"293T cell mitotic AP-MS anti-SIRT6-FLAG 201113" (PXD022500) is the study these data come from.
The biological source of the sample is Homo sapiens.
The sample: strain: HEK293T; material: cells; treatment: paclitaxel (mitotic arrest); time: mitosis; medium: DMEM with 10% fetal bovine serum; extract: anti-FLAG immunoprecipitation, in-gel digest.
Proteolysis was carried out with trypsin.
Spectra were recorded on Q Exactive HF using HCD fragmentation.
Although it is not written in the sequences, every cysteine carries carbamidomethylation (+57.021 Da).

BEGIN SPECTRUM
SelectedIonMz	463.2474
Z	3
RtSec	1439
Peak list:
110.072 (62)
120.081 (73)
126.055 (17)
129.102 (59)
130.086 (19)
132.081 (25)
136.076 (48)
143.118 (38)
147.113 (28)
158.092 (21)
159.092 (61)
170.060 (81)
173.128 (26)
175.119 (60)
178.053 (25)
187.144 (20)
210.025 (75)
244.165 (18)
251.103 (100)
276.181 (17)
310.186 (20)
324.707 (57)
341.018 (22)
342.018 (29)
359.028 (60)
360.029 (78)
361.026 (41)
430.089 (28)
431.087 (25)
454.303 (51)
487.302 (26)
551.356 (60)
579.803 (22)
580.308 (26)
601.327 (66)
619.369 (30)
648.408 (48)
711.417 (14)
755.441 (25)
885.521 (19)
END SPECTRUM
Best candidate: WCRPTSLNVVR
Confidence: 0.90
Also possible: none in contention
Formula: C60H98N20O16S | Calculated mass: 1386.7190 Da | Explained intensity: 16% | Backbone bonds with an ion: 4 of 10 | Measured neutral mass: 1386.720 Da | Order not fixed by the main ion series: C2-R3, P4-L7, N8-V10
Explained peaks:
175.119 → y1
487.302 → y4
885.521 → y8
601.327 → y10++
158.092 → y1-NH3
159.092 → Imm-W